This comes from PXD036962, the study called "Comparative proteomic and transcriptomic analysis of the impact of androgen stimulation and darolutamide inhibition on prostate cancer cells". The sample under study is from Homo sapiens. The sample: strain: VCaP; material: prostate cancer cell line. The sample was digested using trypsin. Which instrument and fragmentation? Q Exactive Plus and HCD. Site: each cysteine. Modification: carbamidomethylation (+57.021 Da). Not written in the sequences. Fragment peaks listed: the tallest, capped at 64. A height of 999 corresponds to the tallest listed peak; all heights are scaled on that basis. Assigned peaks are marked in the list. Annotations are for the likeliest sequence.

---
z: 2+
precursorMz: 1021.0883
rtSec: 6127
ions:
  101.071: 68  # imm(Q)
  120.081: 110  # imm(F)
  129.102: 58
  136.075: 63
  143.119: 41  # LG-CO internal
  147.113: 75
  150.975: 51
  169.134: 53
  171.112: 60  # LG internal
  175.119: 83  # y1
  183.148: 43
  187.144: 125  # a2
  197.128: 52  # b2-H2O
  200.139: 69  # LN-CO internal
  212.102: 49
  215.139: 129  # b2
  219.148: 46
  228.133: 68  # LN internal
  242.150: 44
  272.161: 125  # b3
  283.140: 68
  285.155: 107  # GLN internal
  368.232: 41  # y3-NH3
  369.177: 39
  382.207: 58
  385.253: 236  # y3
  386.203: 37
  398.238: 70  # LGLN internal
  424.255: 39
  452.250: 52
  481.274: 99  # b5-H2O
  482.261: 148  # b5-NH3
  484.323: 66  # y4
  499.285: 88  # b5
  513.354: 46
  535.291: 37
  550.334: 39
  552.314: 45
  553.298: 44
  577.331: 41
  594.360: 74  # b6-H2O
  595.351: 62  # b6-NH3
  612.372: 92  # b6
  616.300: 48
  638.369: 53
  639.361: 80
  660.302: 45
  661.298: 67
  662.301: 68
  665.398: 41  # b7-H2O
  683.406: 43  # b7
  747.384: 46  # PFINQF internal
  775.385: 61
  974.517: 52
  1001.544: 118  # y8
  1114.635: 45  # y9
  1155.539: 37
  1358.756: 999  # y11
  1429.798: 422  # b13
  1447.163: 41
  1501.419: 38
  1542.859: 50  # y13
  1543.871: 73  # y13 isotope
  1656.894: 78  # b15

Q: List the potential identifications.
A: TLGLNIAPFINQFQVPIR (firm)

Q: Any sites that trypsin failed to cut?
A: Count: 0.